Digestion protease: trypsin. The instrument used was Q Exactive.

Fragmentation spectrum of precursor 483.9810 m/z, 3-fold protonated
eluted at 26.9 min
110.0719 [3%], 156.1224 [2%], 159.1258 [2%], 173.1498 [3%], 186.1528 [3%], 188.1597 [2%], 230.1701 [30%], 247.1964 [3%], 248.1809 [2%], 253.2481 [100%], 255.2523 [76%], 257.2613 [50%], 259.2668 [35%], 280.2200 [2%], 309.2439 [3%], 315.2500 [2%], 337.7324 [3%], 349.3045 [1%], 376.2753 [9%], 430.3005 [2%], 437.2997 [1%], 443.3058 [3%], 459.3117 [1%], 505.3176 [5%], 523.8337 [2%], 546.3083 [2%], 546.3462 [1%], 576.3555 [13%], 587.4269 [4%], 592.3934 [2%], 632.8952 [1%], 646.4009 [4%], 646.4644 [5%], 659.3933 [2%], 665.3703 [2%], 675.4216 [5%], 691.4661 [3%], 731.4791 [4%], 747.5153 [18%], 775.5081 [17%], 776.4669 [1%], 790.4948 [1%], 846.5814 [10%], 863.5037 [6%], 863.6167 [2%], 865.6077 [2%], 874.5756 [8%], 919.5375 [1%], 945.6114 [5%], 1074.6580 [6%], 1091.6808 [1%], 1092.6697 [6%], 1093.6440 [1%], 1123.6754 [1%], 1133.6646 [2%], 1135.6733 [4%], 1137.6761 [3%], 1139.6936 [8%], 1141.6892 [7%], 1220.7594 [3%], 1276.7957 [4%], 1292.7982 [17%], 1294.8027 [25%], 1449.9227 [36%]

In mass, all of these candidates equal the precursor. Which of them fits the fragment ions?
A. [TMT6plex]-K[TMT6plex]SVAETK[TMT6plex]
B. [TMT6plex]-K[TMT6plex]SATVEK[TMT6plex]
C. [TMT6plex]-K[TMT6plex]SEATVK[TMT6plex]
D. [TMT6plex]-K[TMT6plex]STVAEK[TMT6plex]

Choose D, [TMT6plex]-K[TMT6plex]STVAEK[TMT6plex]. Ion types: b and y; matched: 6 for A, 8 for B, 6 for C and 12 for D.

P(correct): 99%
Identified fragments: 230.17 -> intact tag | 337.73 -> b2^2+ | 376.28 -> y1 | 505.32 -> y2 | 576.36 -> y3 | 587.43 -> b1 | 646.46 -> a2 | 675.42 -> y4 | 747.52 -> a3 | 775.51 -> b3 | 776.47 -> y5 | 846.58 -> a4 | 863.50 -> y6 | 874.58 -> b4 | 945.61 -> b5 | 1074.66 -> b6 | 1449.92 -> precursor